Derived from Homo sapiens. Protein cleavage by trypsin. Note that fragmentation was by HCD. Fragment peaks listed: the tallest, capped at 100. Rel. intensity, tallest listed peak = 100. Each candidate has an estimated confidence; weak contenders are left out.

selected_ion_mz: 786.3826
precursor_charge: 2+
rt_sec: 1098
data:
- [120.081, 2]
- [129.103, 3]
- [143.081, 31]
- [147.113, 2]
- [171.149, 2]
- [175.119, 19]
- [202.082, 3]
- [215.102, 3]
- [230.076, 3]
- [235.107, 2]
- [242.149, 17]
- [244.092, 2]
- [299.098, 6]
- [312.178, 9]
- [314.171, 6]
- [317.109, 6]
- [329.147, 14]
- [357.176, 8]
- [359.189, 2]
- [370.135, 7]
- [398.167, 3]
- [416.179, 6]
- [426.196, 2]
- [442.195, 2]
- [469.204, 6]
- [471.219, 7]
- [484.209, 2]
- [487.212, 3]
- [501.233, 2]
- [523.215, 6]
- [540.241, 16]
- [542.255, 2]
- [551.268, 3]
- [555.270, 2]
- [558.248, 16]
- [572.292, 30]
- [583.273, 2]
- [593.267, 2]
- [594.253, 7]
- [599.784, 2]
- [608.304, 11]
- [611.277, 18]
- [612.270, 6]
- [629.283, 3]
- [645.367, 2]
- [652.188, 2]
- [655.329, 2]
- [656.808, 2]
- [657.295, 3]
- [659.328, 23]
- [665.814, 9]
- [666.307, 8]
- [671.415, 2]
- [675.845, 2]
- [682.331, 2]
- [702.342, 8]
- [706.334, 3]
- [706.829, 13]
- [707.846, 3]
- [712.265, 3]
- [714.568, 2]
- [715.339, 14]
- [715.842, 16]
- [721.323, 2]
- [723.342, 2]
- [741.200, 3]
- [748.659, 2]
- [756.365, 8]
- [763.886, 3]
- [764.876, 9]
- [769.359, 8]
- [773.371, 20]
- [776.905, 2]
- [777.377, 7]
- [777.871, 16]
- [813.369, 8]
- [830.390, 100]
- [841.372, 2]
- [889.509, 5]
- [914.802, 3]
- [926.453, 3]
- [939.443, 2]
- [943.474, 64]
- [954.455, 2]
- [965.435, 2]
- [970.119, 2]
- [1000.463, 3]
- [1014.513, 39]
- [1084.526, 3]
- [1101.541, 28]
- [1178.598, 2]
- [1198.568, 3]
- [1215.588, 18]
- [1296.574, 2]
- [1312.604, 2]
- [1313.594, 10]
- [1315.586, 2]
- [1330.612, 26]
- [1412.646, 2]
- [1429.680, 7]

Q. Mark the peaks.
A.
mz,ion
143.081,b1
175.119,y1
202.082,int. NS
215.102,int. VD
230.076,int. DN
242.149,b2
299.098,int. DNS-H2O
312.178,y2
317.109,int. DNS
329.147,int. VDN
357.176,b3
416.179,int. VDNS
471.219,b4
540.241,b5-H2O
555.270,y4-NH3
558.248,b5
572.292,y4
599.784,y11-NH3^2
611.277,b6-H2O
629.283,b6
656.808,y12-H2O^2
657.295,y12-NH3^2
659.328,y5
665.814,y12^2
706.334,y13-H2O^2
706.829,y13-NH3^2
715.339,y13^2
715.842,y13^2+i
773.371,y6
777.377,p-H2O^2
777.871,p-NH3^2
813.369,y7-NH3
830.390,y7
926.453,y8-NH3
943.474,y8
1000.463,b10
1014.513,y9
1084.526,y10-NH3
1101.541,y10
1198.568,y11-NH3
1215.588,y11
1312.604,y12-H2O
1313.594,y12-NH3
1330.612,y12
1412.646,y13-NH3
1429.680,y13

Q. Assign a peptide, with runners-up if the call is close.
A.
  (+43.01)-VVDNSALGNSPYHR (firm)

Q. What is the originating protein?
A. Large ribosomal subunit protein uL14m (MRPL14, Q6P1L8), residues 40 to 53.

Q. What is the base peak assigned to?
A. The signal at m/z 830.390 corresponds to y7, namely the last 7 residues (GNSPYHR), charge 1+.